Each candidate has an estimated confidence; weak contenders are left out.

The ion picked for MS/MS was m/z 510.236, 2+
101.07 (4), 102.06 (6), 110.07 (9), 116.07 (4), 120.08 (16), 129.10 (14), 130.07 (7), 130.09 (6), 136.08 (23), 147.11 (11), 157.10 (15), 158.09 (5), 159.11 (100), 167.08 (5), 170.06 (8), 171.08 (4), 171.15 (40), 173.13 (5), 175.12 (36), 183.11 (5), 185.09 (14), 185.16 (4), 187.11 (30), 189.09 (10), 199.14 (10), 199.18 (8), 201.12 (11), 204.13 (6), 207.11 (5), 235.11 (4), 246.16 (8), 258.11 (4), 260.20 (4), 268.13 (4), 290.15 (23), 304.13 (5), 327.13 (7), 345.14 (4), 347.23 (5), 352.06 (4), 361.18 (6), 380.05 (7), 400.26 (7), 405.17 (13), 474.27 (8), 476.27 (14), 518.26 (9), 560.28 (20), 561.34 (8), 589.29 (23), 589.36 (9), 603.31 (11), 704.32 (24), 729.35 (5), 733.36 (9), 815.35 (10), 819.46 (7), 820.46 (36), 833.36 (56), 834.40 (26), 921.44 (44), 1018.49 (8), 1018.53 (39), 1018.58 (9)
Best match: SVEDALDDR
Chance of being right: 0.99
Competing matches: none
Modified residues: none | Chemical formula: C40H66N12O19 | Calculated mass: 1018.4567 Da | Matched intensity: 37% | Observed mass: 1018.457 Da | Stretches of unproven order: S1-V2
Fragment assignments: [(159.11, "a2"), (833.36, "y7"), (175.12, "y1"), (187.11, "b2"), (704.32, "y6"), (290.15, "y2"), (589.29, "y5"), (405.17, "y3"), (815.35, "y7-H2O"), (518.26, "y4"), (102.06, "E immonium"), (158.09, "y1-NH3")]

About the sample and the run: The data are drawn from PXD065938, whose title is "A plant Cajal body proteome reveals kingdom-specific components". Species sampled: Nicotiana benthamiana. Peptides were generated by digestion with trypsin. Multiply charged fragments may be listed at their singly charged m/z, since the data were charge-deconvoluted.